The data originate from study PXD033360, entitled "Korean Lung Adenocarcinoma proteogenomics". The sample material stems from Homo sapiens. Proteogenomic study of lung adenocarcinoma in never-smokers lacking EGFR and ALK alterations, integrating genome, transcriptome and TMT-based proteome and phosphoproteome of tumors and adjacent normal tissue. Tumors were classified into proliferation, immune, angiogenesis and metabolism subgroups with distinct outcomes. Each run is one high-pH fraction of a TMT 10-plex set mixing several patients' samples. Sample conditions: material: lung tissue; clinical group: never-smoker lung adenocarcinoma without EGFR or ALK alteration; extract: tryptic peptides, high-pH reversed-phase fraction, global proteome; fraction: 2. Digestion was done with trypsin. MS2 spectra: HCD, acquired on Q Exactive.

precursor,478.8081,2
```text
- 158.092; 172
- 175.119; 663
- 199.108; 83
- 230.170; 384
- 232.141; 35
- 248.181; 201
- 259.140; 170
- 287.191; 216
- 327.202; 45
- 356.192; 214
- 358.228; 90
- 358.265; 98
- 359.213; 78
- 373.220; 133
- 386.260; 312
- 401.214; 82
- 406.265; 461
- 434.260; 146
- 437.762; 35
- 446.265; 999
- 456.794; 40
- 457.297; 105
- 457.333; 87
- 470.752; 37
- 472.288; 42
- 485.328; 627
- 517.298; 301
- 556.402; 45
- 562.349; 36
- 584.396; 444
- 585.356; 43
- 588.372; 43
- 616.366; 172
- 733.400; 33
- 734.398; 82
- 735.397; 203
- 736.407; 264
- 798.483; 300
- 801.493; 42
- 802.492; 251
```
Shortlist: {"(+229.16)-GVVVPTR": "95%"}
Modified residues: a TMT 6/10/11-plex tag on the N-terminus; Formula: C40[13C]4H78N11[15N]O11; Calculated monoisotopic mass: 955.6018 Da; Error: -0.1 ppm; Share of listed intensity explained: 48%; Backbone bonds with an ion: 5 of 6; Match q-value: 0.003
Identified fragments: 175.119 = y1 | 485.328 = b3 | 584.396 = b4 | 230.170 = tag ion | 386.260 = b2 | 287.191 = b1 | 356.192 = y3-NH3 | 158.092 = y1-NH3 | 259.140 = y2-NH3 | 373.220 = y3 | 358.265 = a2 | 457.333 = a3 | 199.108 = int(PT) | 556.402 = a4 | 327.202 = y6-NH3^2 | 472.288 = y4